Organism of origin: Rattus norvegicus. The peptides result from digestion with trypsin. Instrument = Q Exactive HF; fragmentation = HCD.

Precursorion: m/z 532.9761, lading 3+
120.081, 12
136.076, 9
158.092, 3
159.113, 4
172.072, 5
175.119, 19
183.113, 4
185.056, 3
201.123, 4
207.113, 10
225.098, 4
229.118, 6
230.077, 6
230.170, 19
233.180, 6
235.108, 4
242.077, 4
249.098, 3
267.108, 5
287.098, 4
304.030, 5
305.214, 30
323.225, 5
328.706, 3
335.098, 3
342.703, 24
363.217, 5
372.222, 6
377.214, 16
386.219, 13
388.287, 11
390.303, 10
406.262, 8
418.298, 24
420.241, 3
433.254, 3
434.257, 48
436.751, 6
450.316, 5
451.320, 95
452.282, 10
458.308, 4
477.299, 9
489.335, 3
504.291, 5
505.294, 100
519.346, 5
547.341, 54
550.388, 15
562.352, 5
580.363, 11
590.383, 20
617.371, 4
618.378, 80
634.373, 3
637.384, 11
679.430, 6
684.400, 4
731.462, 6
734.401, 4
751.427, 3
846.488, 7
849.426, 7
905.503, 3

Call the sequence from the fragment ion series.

Precursor record: m/z 532.9761 | charge 3+ | neutral mass 1595.906 Da.

Reading the y ions from the C-terminus, with water plus a proton (19.018) as the start:
y1 451.320: +432.302 = K(+304.21)
y2 580.363: +129.043 = E
y3 637.384: +57.021 = G
y4 751.427: +114.043 = N
What remains between the final y ion and the whole peptide (MH+)? 845.49 = an open gap

Beginning at a proton (1.007), read the b ions from the N-terminus:
b1 434.257: +433.250 = E with the terminal +304.21
b2 505.294: +71.037 = A
b3 618.378: +113.084 = L/I
b4 731.462: +113.084 = L/I
b5 846.488: +115.026 = D

The spectrum matches (tmtpro)-EALIDNGEK(tmtpro), whose calculated mass is 1595.902 Da. The ladders do not distinguish L from I.

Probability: 0.99
Ions assigned:
int NG	172.072
int ID-CO	201.123
int ID	229.118
int DN	230.077
int DNG	287.098
tag ion	305.214
a_1	406.262
b_1	434.257
y_1	451.320
a_2	477.299
b_2	505.294
y_2-H2O	562.352
y_2	580.363
a_3	590.383
b_3	618.378
y_3	637.384
b_4	731.462
y_4-NH3	734.401
y_4	751.427
b_5	846.488
y_5-NH3	849.426